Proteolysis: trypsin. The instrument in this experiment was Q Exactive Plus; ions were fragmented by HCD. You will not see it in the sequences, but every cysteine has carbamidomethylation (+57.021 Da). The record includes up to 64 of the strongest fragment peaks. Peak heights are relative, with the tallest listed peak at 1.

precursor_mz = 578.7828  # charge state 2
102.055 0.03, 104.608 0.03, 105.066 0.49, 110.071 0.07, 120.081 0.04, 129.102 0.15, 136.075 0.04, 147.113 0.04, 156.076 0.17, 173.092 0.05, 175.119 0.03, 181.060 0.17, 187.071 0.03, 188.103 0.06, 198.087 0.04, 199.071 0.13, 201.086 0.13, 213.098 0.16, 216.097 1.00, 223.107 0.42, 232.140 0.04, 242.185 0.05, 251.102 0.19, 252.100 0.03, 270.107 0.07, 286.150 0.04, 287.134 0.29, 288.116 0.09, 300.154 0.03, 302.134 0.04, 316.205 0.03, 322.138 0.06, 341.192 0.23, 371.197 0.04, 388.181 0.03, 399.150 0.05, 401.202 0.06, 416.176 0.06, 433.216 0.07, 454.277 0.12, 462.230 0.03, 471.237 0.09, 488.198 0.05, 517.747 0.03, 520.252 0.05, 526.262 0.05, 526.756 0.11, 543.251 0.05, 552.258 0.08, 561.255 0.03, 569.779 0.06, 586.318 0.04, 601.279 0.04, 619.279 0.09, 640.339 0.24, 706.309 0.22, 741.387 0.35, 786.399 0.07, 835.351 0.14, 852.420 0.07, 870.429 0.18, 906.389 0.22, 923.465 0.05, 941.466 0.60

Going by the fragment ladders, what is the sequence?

The 2+ precursor ion, m/z 578.7828, has neutral mass 1155.551 Da.

The y ladder begins at 19.018 (water plus a proton) and is read from the C-terminus:
y1 156.076: +137.058 = H
y2 213.098: +57.022 = G
y3 341.192: +128.094 = K
y4 454.277: +113.085 = L/I
y 640.339: +186.062 = a gap (could be W, or A + D, or E + G, in either order)
y 741.387: +101.048 = T
y 870.429: +129.042 = E
y 941.466: +71.037 = A
Beyond the last y ion, up to the whole peptide (MH+): 215.09 = a gap (could be N + T, or Q + S, in either order)

Here is the b series, read from the N-terminus and starting from a proton (1.007):
b2 216.097: +215.090 = a gap (could be N + T, or Q + S, in either order)
b3 287.134: +71.037 = A
b4 416.176: +129.042 = E

That gives [215.090]AET[186.062]LKGH; these steps do not settle the rest. L = Leu or Ile.

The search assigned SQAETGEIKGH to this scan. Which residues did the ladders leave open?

215.090 Da is SQ, whose residues add up to 215.091.
186.062 Da is GE, whose residues add up to 186.064.
The whole peptide comes to 1155.552 Da, against 1155.551 measured.

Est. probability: 99%
Fragment annotation: 216.097 (b_2); 941.466 (y_9); 741.387 (y_7); 287.134 (b_3); 640.339 (y_6); 341.192 (y_3); 870.429 (y_8); 156.076 (y_1); 213.098 (y_2); 201.086 (int(AE)); 199.071 (b_2-NH3); 454.277 (y_4); 526.756 (y_10-NH3++); 471.237 (y_9++); 288.116 (int(ETG)); 270.107 (b_3-NH3); 110.071 (immonium H); 852.420 (y_8-H2O); 416.176 (b_4); 569.779 (prec-H2O++); 188.103 (a_2); 401.202 (int(TGEI)); 242.185 (int(IK)); 173.092 (int(AE-CO)); 526.262 (y_10-H2O++); 399.150 (b_4-NH3); 371.197 (y_7++); 302.134 (int(AET)); 198.087 (b_2-H2O); 102.055 (immonium E); 388.181 (a_4); 300.154 (int(GEI)); 462.230 (y_9-H2O++); 187.071 (int(GE))